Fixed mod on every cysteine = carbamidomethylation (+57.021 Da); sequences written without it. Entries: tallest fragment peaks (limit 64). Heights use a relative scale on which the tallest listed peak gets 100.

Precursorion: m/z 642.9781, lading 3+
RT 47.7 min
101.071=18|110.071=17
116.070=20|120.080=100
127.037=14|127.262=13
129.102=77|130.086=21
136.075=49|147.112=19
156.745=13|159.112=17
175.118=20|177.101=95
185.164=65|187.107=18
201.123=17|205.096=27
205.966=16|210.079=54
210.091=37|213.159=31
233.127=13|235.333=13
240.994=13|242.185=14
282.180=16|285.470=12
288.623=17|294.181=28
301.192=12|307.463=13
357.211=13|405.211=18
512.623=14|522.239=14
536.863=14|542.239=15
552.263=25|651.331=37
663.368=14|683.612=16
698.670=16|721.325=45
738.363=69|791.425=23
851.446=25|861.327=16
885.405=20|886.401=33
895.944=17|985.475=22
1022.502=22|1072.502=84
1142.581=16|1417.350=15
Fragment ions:
  120.080 imm. F
  129.102 y1-H2O
  130.086 y1-NH3
  147.112 y1
  177.101 a2
  205.096 b2
  294.181 y2
  357.211 int(LKD)
  405.211 y3-H2O
  552.263 y4
  651.331 y5
  721.325 b6
  738.363 y6
  851.446 y7
  1022.502 y9
Proposed peptides:
  GFLKDCPSGNLSVEEFK | 99%
Calculated mass: 1925.9193 Da
Precursor mass error: -3.5 ppm
Matched intensity: 41%
Backbone bonds with an ion: 9 of 16
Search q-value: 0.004
Precursor neutral mass: 1925.912 Da
Residues whose order the peaks leave open: G1-F2, L3-C6, P7-S8, G9-N10

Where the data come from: This sample is of Actinia fragacea origin. Protease: trypsin. MS/MS acquired on Q Exactive HF.